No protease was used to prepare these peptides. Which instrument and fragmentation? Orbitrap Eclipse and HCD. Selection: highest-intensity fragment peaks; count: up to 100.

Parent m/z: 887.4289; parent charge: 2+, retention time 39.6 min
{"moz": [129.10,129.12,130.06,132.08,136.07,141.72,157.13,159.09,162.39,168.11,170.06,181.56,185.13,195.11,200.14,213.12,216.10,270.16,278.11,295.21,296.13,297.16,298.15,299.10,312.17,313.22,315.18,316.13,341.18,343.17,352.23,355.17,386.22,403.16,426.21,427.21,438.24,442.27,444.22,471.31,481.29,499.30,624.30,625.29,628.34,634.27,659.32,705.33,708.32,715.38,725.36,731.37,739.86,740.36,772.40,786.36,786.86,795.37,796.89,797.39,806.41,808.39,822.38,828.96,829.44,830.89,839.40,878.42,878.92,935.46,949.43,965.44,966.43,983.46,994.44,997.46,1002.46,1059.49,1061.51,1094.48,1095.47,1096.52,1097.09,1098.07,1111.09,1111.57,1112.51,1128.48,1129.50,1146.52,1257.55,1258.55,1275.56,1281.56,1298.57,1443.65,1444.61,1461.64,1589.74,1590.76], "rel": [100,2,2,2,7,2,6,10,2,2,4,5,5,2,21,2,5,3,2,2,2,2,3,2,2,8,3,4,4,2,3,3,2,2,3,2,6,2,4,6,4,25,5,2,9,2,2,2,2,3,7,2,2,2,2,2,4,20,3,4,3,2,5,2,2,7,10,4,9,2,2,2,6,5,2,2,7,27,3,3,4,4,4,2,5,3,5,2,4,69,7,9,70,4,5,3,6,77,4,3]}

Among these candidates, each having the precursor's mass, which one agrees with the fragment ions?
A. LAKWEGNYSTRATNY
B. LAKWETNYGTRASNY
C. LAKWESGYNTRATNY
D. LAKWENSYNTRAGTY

Choice C, LAKWESGYNTRATNY. Matches among the b and y ions: 15 for A, 13 for B, 21 for C and 11 for D.

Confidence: confident, 99%
Peak identities: 296.13 y2; 624.30 y5; 725.36 y6; 839.40 y7; 1002.46 y8; 1059.49 y9; 1146.52 y10; 1275.56 y11; 1461.64 y12; 1589.74 y13; 795.37 y13 2+; 830.89 y14 2+; 185.13 b2; 313.22 b3; 499.30 b4; 628.34 b5; 715.38 b6; 772.40 b7; 935.46 b8; 739.86 b13 2+; 796.89 b14 2+; 278.11 y2-H2O; 708.32 y6-NH3; 822.38 y7-NH3; 1129.50 y10-NH3; 1257.55 y11-H2O; 1443.65 y12-H2O; 1444.61 y12-NH3; 786.36 y13-H2O 2+; 786.86 y13-NH3 2+; 295.21 b3-H2O; 481.29 b4-H2O; 731.37 b13-NH3 2+; 157.13 a2; 471.31 a4; 878.42 p-H2O 2+; 878.92 p-NH3 2+; 200.14 int(AK); 216.10 int(NT); 316.13 int(WE); 403.16 int(WES); 426.21 int(KWE-H2O); 444.22 int(KWE); 136.07 Imm-Y; 159.09 Imm-W; 740.36 b13 2+ iso1; 797.39 b14 2+ iso1; 1258.55 y11-H2O iso1